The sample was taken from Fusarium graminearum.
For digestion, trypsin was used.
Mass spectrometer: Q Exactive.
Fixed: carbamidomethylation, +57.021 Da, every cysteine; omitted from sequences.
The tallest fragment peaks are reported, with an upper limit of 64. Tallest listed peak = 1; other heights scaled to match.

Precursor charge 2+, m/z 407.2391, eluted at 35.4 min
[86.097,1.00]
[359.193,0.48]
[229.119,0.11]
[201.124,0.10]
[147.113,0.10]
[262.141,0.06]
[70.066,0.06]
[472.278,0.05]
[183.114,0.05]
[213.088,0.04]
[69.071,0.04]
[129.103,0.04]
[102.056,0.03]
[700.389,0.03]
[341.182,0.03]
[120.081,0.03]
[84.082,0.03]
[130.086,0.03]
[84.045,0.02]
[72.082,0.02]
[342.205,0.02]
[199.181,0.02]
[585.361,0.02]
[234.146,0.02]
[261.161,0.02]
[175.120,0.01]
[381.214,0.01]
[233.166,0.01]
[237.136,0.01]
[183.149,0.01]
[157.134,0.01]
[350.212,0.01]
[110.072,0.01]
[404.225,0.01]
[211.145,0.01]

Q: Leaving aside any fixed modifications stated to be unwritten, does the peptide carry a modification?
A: No modifications to list.

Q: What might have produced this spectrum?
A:
#1 IDIIPDK: 0.99

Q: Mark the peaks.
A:
- y_1 +K, 147.113
- y_2 +D, 262.141
- y_3 +P, 359.193
- y_4 +I, 472.278
- y_5 +I, 585.361
- y_6 +D, 700.389
- b_2 +ID, 229.119
- b_3 +I, 342.205
- y_1-H2O, 129.103
- y_1-NH3, 130.086
- y_3-H2O, 341.182
- a_2, 201.124
- IP-CO internal, 183.149
- IP internal, 211.145
- PD internal, 213.088
- imm(P), 70.066
- imm(K-NH3), 84.082
- imm(L/I), 86.097